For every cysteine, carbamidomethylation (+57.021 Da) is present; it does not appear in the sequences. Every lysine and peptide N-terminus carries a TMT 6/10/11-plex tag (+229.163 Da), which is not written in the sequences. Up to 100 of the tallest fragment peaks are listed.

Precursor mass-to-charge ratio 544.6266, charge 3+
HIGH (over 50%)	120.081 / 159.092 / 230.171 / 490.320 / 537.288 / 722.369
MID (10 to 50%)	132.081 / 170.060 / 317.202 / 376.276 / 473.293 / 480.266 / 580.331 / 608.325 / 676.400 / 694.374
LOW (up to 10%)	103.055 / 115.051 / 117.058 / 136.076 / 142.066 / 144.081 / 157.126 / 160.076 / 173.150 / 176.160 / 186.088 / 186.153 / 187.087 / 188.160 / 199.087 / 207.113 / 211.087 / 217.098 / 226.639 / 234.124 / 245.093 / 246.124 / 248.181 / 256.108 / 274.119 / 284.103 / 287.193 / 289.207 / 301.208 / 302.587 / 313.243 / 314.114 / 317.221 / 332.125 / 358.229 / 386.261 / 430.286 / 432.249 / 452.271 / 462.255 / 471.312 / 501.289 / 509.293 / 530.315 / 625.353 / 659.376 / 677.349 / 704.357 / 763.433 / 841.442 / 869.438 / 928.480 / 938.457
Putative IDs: {"SYGANFSWNK": "almost certain, 99%"}
PTMs: only the fixed ones | Theoretical neutral mass: 1630.8509 Da | Intensity explained: 84% | Bonds covered: 9 of 9 | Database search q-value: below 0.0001 | Source protein: NADH dehydrogenase [ubiquinone] iron-sulfur protein 4, mitochondrial (Ndufs4, Q9CXZ1) | Residues: 159-168 | Taxon: Mus musculus | Observed mass: 1630.858 Da
Identified fragments:
120.08 → F immonium
136.08 → Y immonium
159.09 → W immonium
186.09 → int(AN)
230.17 → cleaved tag
246.12 → int(SW-CO)
256.11 → int(SW-H2O)
274.12 → int(SW)
289.21 → a1
317.20 → b1
376.28 → y1
452.27 → a2
462.26 → b2-H2O
473.29 → y2-NH3
480.27 → b2
490.32 → y2
509.29 → a3
537.29 → b3
580.33 → a4
608.33 → b4
659.38 → y3-NH3
676.40 → y3
694.37 → a5
704.36 → b5-H2O
722.37 → b5
763.43 → y4
841.44 → a6
869.44 → b6
938.46 → b7-H2O

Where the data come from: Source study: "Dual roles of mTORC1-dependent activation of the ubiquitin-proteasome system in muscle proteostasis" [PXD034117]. The sample material stems from Mus musculus. Proteomics of mouse muscle with chronic mTORC1 stimulation through muscle-specific Tsc1 deletion, with or without PKB/Akt stimulation, compared with controls. The study tests how mTORC1 drives ubiquitin-proteasome system stimulation and muscle atrophy. Sample conditions: material: skeletal muscle. Proteins were cut into peptides with trypsin. What were the spectra measured on? Q Exactive HF.